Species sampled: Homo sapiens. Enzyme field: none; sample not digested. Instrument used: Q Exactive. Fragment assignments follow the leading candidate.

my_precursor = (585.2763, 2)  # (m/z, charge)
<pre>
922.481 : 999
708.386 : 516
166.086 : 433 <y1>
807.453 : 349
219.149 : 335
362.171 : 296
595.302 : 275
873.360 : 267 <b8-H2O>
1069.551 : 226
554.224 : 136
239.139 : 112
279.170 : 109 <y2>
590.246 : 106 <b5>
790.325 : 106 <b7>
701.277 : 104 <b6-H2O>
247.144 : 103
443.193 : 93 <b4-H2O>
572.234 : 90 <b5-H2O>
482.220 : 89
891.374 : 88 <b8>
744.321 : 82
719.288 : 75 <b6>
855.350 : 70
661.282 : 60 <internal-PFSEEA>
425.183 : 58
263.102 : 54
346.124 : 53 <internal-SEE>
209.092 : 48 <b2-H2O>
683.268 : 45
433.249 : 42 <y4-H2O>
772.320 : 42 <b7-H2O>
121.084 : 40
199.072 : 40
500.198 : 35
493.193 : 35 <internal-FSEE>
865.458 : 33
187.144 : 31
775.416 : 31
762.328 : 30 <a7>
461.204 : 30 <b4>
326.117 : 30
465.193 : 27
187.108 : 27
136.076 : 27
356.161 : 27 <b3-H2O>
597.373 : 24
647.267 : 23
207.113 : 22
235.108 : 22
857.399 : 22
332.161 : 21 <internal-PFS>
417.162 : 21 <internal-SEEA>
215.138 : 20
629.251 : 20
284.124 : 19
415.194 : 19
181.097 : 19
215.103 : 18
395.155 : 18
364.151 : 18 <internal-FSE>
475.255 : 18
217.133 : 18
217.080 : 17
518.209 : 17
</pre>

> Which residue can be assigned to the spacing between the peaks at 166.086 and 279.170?
Observed 113.084, residue mass 113.084, matched to leucine or isoleucine (L/I).

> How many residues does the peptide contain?
10 amino acid residues.

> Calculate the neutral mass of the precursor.
From (m/z − 1.00728) × 2 we get 1168.538 Da.

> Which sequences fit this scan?
1. EPFSEEATLF (99%)

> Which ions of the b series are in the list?
b4, b5, b6, b7 and b8.

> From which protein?
Staphylococcal nuclease domain-containing protein 1 (SND1, Q7KZF4), residues 575 to 584.

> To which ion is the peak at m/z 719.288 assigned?
mz=719.288; ion=b6; description=the first 6 residues (EPFSEE), charge 1+

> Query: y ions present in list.
y1 and y2.